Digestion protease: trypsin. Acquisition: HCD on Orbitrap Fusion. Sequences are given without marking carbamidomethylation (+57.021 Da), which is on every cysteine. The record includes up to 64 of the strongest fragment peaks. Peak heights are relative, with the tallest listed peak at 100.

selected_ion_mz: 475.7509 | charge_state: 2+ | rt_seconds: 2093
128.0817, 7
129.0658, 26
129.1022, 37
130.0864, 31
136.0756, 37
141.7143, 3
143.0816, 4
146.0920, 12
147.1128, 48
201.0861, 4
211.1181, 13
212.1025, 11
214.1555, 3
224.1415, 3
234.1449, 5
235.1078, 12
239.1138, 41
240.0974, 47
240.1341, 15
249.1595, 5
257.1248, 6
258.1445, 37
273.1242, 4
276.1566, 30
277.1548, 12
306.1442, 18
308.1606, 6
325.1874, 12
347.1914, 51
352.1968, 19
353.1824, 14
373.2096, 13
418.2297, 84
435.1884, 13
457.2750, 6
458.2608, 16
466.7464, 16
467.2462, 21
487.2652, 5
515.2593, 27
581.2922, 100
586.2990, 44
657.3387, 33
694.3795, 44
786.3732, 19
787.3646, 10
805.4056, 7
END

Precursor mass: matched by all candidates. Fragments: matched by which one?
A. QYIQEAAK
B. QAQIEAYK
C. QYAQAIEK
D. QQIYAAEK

It is D, QQIYAAEK.

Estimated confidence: high, 99%
Annotation:
- 129.1022: y1-H2O
- 130.0864: y1-NH3
- 136.0756: imm. Y
- 143.0816: int AA
- 147.1128: y1
- 201.0861: int AE
- 235.1078: int YA
- 239.1138: b2-H2O
- 240.0974: b2-NH3
- 249.1595: int IY-CO
- 257.1248: b2
- 258.1445: y2-H2O
- 276.1566: y2
- 277.1548: int IY
- 306.1442: int YAA
- 347.1914: y3
- 352.1968: b3-H2O
- 353.1824: b3-NH3
- 418.2297: y4
- 435.1884: int YAAE
- 466.7464: prec-H2O²⁺
- 515.2593: b4-H2O
- 581.2922: y5
- 586.2990: b5-H2O
- 657.3387: b6-H2O
- 694.3795: y6
- 786.3732: b7-H2O
- 787.3646: b7-NH3
- 805.4056: y7-NH3